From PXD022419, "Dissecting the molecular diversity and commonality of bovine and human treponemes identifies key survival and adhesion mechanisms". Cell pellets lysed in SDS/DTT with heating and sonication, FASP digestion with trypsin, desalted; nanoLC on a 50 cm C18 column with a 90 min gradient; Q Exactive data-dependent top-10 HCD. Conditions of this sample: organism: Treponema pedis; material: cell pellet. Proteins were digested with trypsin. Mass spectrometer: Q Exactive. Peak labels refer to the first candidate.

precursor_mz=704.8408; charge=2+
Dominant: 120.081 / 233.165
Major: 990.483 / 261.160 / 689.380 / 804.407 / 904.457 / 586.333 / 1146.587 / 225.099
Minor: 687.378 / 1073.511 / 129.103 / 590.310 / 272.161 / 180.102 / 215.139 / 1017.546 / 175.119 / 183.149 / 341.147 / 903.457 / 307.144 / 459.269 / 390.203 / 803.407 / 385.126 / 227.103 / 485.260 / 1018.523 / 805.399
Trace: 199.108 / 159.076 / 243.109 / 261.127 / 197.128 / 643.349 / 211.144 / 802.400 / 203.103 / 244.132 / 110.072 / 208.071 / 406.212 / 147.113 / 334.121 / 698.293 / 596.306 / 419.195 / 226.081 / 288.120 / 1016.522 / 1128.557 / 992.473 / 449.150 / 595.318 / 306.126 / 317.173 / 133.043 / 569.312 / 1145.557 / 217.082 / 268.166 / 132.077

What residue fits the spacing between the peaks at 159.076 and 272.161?
The separation is 113.085, consistent with leucine or isoleucine (L/I) at residue mass 113.084.

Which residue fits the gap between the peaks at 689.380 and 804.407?
The difference is 115.027, which corresponds to aspartate (D), residue mass 115.027.

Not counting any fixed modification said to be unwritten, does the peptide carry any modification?
Yes - oxidation on M4.

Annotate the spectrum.
ion	m/z
y1+ +R	175.12
y5+	459.27
y6+ +M	590.31
y7+ +V	689.38
y8+ +D	804.41
y9+ +W	990.48
b2+ +SA	159.08
b3+ +I	272.16
b4+ +M(ox)	419.20
M(ox)WD internal	449.15

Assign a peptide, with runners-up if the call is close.
SAIM(ox)WDVMGGVAR (confidence 99%)

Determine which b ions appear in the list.
b2, b3 and b4.

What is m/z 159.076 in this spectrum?
m/z 159.076: b2+, the first 2 residues (SA), charge 1+.

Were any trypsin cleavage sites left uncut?
Missed sites: 0.